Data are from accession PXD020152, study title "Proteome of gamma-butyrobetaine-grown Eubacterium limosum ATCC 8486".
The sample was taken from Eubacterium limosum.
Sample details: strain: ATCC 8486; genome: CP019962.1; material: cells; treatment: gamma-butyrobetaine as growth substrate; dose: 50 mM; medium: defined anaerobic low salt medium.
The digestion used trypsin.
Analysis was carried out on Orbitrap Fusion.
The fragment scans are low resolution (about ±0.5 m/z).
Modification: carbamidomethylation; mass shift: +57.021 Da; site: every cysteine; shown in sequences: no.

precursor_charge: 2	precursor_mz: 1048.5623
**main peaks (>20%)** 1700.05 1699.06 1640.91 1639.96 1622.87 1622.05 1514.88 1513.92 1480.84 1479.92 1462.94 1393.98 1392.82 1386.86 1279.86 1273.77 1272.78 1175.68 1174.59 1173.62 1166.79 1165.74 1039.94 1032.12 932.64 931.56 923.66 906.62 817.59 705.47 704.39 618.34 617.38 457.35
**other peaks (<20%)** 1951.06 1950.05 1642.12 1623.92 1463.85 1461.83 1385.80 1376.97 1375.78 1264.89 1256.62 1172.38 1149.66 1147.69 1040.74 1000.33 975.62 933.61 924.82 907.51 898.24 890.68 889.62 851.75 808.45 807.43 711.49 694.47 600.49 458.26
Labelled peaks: 457.35 (y4) | 458.26 (y4 13C) | 617.38 (y5) | 618.34 (y5 13C) | 694.47 (b7-17) | 704.39 (y6) | 705.47 (y6 13C) | 711.49 (b7) | 807.43 (b8-17) | 817.59 (y7) | 906.62 (b9-17 or y16(2+)) | 923.66 (b9) | 924.82 (b9 13C) | 931.56 (y8) | 932.64 (y8 13C) | 1039.94 (precursor-18(2+)) | 1147.69 (b11-18) | 1165.74 (b11) | 1166.79 (b11 13C) | 1173.62 (y10) | 1174.59 (y10 13C) | 1272.78 (y11) | 1273.77 (y11 13C) | 1279.86 (b12) | 1375.78 (b13-17) | 1376.97 (b13-17 13C) | 1385.80 (y12) | 1392.82 (b13) | 1393.98 (b13 13C) | 1461.83 (b14-18) | 1462.94 (b14-17) | 1463.85 (b14-17 13C) | 1479.92 (b14) | 1480.84 (b14 13C) | 1513.92 (y13) | 1514.88 (y13 13C) | 1622.87 (b15-17) | 1623.92 (b15-17 13C) | 1639.96 (b15) | 1640.91 (b15 13C) | 1699.06 (y15) | 1950.05 (b18) | 1951.06 (b18 13C)
Match: VNAINAQLVELNISCPNVK
Est. probability: 99%
Competing matches: none found
Modified residues: only the fixed ones
Monoisotopic mass: 2095.1096 Da
Precursor mass error: +0.2 ppm
Share of listed intensity explained: 81%
Source protein: Dihydroorotate dehydrogenase (pyrD, A0AAC9QSY9)
Position in protein: 116-134
Observed mass: 2095.110 Da
Order not fixed by the main ion series: V1-I4, N5-A6, E10-L11, P16-V18